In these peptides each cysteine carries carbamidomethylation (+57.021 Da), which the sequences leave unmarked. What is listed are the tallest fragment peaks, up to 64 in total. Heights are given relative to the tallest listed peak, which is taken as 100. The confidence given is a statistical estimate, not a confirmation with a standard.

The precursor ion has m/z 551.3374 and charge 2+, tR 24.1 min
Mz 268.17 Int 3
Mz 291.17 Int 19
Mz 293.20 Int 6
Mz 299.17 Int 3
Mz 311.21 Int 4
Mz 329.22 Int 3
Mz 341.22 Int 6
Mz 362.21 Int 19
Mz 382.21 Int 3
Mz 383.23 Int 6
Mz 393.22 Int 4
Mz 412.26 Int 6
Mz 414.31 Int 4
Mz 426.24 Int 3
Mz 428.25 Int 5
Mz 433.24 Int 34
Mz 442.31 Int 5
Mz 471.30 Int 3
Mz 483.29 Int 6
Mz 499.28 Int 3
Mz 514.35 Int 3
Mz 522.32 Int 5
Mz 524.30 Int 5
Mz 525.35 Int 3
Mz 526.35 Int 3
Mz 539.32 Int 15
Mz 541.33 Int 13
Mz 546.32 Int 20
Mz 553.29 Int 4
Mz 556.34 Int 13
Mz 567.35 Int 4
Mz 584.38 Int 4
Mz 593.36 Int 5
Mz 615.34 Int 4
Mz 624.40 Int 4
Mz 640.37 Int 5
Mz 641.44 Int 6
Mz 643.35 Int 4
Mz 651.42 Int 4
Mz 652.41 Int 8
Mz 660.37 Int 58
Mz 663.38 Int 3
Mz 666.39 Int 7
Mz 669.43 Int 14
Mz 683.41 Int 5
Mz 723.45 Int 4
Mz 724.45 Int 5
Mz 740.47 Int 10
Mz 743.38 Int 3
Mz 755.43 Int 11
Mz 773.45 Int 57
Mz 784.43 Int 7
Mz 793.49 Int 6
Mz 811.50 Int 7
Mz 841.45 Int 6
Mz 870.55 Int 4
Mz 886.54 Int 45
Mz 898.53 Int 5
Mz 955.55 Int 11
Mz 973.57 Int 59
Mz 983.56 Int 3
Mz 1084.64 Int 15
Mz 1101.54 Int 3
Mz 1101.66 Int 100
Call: KSLLNIAASGK - tentative, 50%; else KSILNIAASGK - tentative, 50%
The I/L forms fit the peaks equally well.
Neutral mass: 1100.660 Da
What each peak is for the first candidate:
291.17	y3 +SGK
362.21	y4 +A
433.24	y5 +A
546.32	y6 +I
660.37	y7 +N
773.45	y8 +L
886.54	y9 +L
973.57	y10 +S
329.22	b3 +KSL
442.31	b4 +L
556.34	b5 +N
669.43	b6 +I
740.47	b7 +A
811.50	b8 +A
898.53	b9 +S
955.55	b10 +G
643.35	y7-NH3
755.43	y8-H2O
311.21	b3-H2O
539.32	b5-NH3
651.42	b6-H2O
652.41	b6-NH3
723.45	b7-NH3
793.49	b8-H2O
414.31	a4
641.44	a6
1101.66	prec
299.17	int. NIA
341.22	int. LLN
412.26	int. LNIA
428.25	int. SLLN

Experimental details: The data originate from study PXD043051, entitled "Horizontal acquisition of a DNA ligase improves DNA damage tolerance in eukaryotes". Species sampled: Adineta vaga. Sample details: material: whole animal soluble protein extract. Protease for the digest: trypsin. Run on timsTOF Pro.